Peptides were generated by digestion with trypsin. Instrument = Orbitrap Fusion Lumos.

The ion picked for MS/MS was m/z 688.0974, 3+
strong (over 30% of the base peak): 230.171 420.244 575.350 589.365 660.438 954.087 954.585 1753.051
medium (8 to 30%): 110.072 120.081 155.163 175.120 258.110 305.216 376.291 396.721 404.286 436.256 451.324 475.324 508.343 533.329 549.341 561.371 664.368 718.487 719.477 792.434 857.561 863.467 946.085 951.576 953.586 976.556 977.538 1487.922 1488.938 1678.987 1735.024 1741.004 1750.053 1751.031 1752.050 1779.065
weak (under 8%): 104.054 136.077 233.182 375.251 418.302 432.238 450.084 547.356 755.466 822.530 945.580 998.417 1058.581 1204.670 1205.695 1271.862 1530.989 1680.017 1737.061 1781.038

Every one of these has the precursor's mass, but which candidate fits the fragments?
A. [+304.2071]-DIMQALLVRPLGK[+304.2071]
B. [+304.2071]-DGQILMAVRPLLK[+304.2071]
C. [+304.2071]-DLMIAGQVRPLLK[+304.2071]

Select A ([+304.2071]-DIMQALLVRPLGK[+304.2071]). Matches among the b and y ions: 9 for A, 2 for B and 4 for C.

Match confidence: firm, 99%
Peak assignments: 104.054 -> immonium M | 305.216 -> intact tag | 420.244 -> b1 | 451.324 -> y1 | 508.343 -> y2 | 533.329 -> b2 | 664.368 -> b3 | 718.487 -> y4 | 792.434 -> b4 | 857.561 -> y5-NH3 | 863.467 -> b5 | 976.556 -> b6